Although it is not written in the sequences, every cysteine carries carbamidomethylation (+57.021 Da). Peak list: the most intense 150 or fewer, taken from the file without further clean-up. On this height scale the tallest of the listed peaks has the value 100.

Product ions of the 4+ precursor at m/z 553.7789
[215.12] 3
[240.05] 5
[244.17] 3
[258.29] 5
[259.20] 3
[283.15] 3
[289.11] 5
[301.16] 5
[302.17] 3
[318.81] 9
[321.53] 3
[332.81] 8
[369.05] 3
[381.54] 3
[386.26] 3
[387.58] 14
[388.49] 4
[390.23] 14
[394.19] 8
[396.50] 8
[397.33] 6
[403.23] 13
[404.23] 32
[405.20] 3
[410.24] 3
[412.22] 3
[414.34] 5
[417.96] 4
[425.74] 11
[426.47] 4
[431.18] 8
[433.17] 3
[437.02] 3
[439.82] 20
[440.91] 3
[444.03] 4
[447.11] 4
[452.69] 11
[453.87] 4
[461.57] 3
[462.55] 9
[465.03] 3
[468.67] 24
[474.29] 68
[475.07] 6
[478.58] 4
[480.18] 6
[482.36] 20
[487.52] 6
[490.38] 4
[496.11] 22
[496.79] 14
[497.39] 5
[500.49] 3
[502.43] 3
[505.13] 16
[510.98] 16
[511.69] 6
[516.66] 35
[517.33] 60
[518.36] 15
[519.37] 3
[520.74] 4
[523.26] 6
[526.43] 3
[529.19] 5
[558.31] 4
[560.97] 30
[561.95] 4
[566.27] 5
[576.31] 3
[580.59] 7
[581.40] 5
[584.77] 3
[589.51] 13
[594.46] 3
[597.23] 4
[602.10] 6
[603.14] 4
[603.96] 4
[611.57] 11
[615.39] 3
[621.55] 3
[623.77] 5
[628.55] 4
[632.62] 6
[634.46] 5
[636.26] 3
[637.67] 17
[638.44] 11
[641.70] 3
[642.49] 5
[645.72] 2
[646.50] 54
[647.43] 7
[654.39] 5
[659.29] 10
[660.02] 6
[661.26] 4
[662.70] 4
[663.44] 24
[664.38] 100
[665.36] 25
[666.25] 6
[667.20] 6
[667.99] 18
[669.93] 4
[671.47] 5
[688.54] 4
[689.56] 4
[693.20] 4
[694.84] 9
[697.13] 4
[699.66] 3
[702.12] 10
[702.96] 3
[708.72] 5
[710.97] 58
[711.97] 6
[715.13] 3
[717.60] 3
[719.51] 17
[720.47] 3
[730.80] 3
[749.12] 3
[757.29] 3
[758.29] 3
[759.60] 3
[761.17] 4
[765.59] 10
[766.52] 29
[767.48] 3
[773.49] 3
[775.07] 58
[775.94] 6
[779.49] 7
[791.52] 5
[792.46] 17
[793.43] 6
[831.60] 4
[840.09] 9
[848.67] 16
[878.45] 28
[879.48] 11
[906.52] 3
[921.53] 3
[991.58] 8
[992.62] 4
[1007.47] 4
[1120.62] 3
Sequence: LGEHNIDVLEGNEQFINAAK with an M+1 precursor [0.90]
Formula: C96H151N27O33
Calculated monoisotopic mass: 2210.0968 Da
Intensity explained: 33%
Peak annotations: 664.38 = b6; 710.97 = b13++; 646.50 = b12++; 516.66 = y5; 560.97 = b10++; 878.45 = b8; 665.36 = b6 iso1; 663.44 = y6; 439.82 = b8++; 848.67 = b15++; 390.23 = b7++; 403.23 = y4; 589.51 = b11++; 879.48 = b8 iso1; 702.12 = b13-H2O++; 396.50 = y7++; 991.58 = b9; 779.49 = b7; 791.52 = y7; 992.62 = b9 iso1; 1120.62 = b10

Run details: Organisms in this study: Mus musculus and Rattus norvegicus. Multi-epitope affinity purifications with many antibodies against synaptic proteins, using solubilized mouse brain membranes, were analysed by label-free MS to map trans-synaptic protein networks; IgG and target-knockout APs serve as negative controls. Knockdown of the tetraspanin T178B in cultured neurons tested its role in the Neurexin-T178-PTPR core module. Sample conditions: material: brain membrane fraction; treatment: affinity purification with anti-XKR6; method: Orbitrap Elite, CID top10. The proteins were cleaved with trypsin. MS2 resolution: low (0.5 m/z tolerance).